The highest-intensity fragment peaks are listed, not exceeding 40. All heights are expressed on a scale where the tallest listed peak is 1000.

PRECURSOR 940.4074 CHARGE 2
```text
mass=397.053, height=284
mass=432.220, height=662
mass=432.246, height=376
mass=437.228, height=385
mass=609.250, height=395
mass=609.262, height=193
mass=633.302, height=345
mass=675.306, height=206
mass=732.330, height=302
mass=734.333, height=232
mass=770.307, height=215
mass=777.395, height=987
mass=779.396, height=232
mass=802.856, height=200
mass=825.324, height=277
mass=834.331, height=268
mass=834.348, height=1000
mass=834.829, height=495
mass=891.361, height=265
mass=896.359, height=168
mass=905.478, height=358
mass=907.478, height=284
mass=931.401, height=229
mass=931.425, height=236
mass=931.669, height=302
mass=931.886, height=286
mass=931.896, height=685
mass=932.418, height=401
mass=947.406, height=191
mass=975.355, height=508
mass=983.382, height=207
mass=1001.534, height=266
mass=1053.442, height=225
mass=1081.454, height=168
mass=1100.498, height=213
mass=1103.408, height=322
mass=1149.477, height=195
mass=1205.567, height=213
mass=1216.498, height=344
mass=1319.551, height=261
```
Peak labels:
mz,ion
432.220,y_3
675.306,y_5
732.330,y_6
770.307,y_11²⁺
777.395,b_6
825.324,y_12-H2O²⁺
834.331,y_12²⁺
834.829,y_12²⁺+i
931.401,p-H2O²⁺
931.896,p-NH3²⁺
975.355,y_7
1103.408,y_8
1216.498,y_9
1319.551,b_10
Assignment: VIQC[Carbamidomethyl]YIQY[Phospho]GNEEQR (0.99)
Theoretical neutral mass: 1878.7972 Da
Precursor error: +1.6 ppm
Backbone bonds with an ion: 9 of 13
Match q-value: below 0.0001
Protein: Pumilio homolog 3 (PUM3, Q15397)
Residues: 182-195
Taxon: Homo sapiens

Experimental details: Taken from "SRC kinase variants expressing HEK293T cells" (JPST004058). This sample is of Homo sapiens origin. Sample details: strain: HEK293T; material: cell lysate; extract: TiO2 phosphopeptide enrichment. Protein cleavage by trypsin.